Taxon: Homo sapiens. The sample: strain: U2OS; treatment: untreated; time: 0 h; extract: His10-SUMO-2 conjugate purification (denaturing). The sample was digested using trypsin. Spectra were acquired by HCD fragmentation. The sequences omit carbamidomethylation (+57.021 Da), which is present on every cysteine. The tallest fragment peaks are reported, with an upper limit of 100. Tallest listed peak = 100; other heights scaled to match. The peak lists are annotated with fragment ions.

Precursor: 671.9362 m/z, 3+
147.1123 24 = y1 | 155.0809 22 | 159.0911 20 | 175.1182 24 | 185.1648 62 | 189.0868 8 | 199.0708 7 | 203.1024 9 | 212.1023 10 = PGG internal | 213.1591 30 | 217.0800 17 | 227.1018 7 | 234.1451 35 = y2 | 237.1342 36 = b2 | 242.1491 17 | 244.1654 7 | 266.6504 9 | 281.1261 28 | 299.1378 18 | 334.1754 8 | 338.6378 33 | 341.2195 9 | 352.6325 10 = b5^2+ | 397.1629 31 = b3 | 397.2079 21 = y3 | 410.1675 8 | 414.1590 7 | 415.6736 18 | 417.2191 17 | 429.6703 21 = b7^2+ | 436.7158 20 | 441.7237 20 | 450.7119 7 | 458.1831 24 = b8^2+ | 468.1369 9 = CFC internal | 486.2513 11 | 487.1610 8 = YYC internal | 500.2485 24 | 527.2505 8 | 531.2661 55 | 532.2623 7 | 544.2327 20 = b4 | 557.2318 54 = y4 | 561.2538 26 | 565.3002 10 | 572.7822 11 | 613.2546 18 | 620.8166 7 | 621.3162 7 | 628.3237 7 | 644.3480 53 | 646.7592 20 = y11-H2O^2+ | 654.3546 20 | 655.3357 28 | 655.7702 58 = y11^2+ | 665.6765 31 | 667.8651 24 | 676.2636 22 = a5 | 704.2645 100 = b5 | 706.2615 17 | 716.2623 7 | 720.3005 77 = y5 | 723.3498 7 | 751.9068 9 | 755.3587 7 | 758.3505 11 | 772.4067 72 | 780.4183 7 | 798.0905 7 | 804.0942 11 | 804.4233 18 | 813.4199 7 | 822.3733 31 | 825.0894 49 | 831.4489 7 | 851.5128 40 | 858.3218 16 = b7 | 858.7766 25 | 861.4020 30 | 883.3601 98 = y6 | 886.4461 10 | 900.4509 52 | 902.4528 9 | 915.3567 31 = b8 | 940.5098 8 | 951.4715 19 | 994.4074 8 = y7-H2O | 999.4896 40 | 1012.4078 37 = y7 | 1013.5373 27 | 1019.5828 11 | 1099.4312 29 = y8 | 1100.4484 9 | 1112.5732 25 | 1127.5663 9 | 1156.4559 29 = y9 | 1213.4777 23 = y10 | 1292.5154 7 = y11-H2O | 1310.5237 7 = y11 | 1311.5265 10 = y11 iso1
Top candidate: VHCFCPGGSEYYCYSK
How sure: secure, 99%
Modified residues: only the fixed ones; Theoretical neutral mass: 2012.7855 Da; Precursor mass error: +0.6 ppm; Intensity explained: 39%; Cleavages seen: 14 of 15